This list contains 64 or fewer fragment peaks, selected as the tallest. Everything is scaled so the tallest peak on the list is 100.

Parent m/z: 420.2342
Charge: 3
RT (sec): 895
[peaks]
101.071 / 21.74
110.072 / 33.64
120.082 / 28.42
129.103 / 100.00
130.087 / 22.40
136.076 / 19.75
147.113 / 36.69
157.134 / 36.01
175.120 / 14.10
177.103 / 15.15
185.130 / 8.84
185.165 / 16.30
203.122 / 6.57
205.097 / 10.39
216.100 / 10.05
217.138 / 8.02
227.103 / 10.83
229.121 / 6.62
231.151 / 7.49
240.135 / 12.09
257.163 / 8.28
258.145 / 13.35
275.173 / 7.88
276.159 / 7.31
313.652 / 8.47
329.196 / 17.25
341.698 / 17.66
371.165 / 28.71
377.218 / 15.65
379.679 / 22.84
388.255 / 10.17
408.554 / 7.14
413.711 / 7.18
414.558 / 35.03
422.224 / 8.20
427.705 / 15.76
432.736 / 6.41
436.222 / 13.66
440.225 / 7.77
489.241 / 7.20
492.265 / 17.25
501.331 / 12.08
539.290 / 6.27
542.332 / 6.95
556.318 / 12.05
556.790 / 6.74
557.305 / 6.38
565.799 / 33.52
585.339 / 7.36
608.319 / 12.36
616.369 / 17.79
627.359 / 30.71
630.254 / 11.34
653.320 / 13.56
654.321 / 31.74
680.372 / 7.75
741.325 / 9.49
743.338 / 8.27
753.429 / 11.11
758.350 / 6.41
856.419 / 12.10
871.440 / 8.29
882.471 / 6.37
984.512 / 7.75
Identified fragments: 147.113 (y1) | 275.173 (y2) | 388.255 (y3) | 616.369 (y5) | 753.429 (y6) | 882.471 (y7) | 492.265 (y8++) | 565.799 (y9++) | 377.218 (b3) | 758.350 (b6) | 379.679 (b6++) | 871.440 (b7) | 436.222 (b7++) | 984.512 (b8) | 556.790 (b9++) | 129.103 (y1-H2O) | 130.087 (y1-NH3) | 257.163 (y2-H2O) | 258.145 (y2-NH3) | 432.736 (y7-H2O++) | 489.241 (b4-NH3) | 313.652 (b5-NH3++) | 741.325 (b6-NH3) | 371.165 (b6-NH3++) | 427.705 (b7-NH3++) | 414.558 (parent-NH3+++) | 229.121 (int. DL) | 101.071 (immonium Q) | 110.072 (immonium H) | 120.082 (immonium F)
Interpretation: KFTEHDLLQK 0.99
Modifications: none; Formula: C57H91N15O17; Theoretical neutral mass: 1257.6717 Da; Precursor mass error: +7.2 ppm; Explained intensity: 57%; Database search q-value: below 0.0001; Source protein: Damage-control phosphatase ARMT1-like metal-binding domain-containing protein (DVU_1887, Q72AV3); Taxon: Nitratidesulfovibrio vulgaris; Measured neutral mass: 1257.681 Da; Stretches of unproven order: none

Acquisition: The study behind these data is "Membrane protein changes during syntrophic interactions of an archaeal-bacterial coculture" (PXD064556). Organisms in this study: Nitratidesulfovibrio vulgaris str. Hildenborough and Methanococcus maripaludis S2. Sample conditions: material: whole cells; medium: CCMA medium, anaerobic, 37 °C; time: stationary phase. Peptides were produced with trypsin as the protease. Spectra were recorded on Orbitrap Exploris 480 using HCD fragmentation.